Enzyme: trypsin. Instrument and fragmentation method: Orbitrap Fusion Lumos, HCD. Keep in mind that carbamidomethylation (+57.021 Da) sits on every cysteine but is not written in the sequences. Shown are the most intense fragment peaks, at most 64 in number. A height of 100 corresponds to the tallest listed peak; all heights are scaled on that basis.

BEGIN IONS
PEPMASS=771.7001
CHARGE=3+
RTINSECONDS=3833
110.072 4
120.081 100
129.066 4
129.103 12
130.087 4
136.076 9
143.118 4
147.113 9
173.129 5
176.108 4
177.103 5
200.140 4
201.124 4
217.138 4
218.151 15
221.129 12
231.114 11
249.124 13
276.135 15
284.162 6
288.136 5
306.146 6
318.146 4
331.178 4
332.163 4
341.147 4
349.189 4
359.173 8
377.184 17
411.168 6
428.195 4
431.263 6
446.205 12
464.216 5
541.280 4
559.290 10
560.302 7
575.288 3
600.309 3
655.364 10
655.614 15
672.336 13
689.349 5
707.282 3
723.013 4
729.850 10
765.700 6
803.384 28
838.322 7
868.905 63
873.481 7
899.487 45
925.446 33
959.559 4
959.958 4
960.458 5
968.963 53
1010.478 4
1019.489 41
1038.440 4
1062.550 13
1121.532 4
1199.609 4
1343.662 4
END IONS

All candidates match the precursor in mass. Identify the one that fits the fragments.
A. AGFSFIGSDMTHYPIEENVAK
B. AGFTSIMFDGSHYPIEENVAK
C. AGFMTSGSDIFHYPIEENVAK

B. Count of matched b and y ions: 13 for A, 22 for B and 13 for C.

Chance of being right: 99%
Marked peaks:
m/z 147.113: y1
m/z 218.151: y2
m/z 431.263: y4
m/z 560.302: y5
m/z 689.349: y6
m/z 899.487: y8
m/z 1062.550: y9
m/z 1199.609: y10
m/z 600.309: y10++
m/z 1343.662: y12
m/z 672.336: y12++
m/z 729.850: y13++
m/z 803.384: y14++
m/z 868.905: y15++
m/z 925.446: y16++
m/z 968.963: y17++
m/z 1019.489: y18++
m/z 1121.532: y20++
m/z 129.066: b2
m/z 276.135: b3
m/z 377.184: b4
m/z 464.216: b5
m/z 129.103: y1-H2O
m/z 130.087: y1-NH3
m/z 200.140: y2-H2O
m/z 201.124: y2-NH3
m/z 959.958: y17-H2O++
m/z 960.458: y17-NH3++
m/z 1010.478: y18-H2O++
m/z 359.173: b4-H2O
m/z 446.205: b5-H2O
m/z 559.290: b6-H2O
m/z 349.189: a4
m/z 765.700: prec-H2O+++
m/z 221.129: FT-CO internal
m/z 231.114: FT-H2O internal
m/z 249.124: FT internal
m/z 288.136: GFT-H2O internal
m/z 306.146: GFT internal
m/z 332.163: SIM internal
m/z 110.072: immonium H
m/z 120.081: immonium F
m/z 136.076: immonium Y